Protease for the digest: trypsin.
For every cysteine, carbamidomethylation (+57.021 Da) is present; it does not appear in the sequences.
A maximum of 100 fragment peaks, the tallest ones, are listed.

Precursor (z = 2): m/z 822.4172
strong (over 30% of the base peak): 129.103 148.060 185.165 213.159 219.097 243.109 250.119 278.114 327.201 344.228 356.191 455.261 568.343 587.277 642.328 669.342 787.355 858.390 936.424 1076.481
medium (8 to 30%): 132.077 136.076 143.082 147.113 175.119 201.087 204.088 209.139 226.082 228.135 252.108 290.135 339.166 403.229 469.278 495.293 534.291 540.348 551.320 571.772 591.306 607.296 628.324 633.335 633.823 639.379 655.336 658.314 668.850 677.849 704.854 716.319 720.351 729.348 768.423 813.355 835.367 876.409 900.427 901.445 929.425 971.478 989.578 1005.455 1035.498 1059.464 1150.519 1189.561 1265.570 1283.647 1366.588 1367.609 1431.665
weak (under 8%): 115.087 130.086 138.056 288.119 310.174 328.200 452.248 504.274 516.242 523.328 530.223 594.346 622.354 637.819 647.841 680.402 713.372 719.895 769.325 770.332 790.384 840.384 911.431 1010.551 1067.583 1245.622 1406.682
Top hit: VLNQIAEKNGSEAAAE
ID confidence: 0.99
Could also be: -
Elemental formula: C68H114N20O27 | Order taken from the database: V1-L2, K8-N9, S11-E12
Peak identities:
mz,ion
148.060,y1
219.097,y2
290.135,y3
876.409,y9
1005.455,y10
1076.481,y11
1189.561,y12
1431.665,y14
213.159,b2
327.201,b3
455.261,b4
568.343,b5
639.379,b6
768.423,b7
1010.551,b9
1067.583,b10
534.291,b10^2
1283.647,b12
642.328,b12^2
677.849,b13^2
713.372,b14^2
201.087,y2-H2O
858.390,y9-H2O
1059.464,y11-NH3
530.223,y11-NH3^2
310.174,b3-NH3
551.320,b5-NH3
622.354,b6-NH3
633.335,b12-H2O^2
633.823,b12-NH3^2
668.850,b13-H2O^2
669.342,b13-NH3^2
704.854,b14-NH3^2
185.165,a2
540.348,a5
115.087,int. AA-CO
143.082,int. AA
228.135,int. LN
243.109,int. NQ
288.119,int. SEA
356.191,int. LNQ
469.278,int. LNQI